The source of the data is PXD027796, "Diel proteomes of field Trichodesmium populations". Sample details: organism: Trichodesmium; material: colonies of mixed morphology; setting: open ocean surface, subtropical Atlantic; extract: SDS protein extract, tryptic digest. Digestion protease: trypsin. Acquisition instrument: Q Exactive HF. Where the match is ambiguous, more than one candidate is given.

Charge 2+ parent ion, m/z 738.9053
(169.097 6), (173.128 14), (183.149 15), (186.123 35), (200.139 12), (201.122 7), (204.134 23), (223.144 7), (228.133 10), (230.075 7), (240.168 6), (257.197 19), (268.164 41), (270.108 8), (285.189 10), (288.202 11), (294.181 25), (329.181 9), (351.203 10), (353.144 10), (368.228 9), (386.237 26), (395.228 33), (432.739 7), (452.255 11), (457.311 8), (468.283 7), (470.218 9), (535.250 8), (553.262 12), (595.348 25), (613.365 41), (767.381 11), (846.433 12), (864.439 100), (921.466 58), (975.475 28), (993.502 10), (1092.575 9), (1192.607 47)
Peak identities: 294.18 -> y2, 395.23 -> y3, 595.35 -> y5, 767.38 -> y7, 864.44 -> y8, 1192.61 -> y11, 186.12 -> b1, 285.19 -> b2, 386.24 -> b3, 613.37 -> b5, 846.43 -> y8-H2O, 975.48 -> y9-NH3, 268.16 -> b2-NH3, 368.23 -> b3-H2O, 468.28 -> b4-NH3, 432.74 -> b8-H2O++, 257.20 -> a2, 173.13 -> internal-VT-CO, 200.14 -> internal-VQ-CO, 201.12 -> internal-VT, 228.13 -> internal-VQ, 270.11 -> internal-PGD, 329.18 -> internal-TVQ
Candidate: (+57.02)-KVTVQPGDTVTFK (moderate, 75%); K(+57.02)VTVQPGDTVTFK (very weak, 15%)
Positional isomers that this scan does not fully resolve.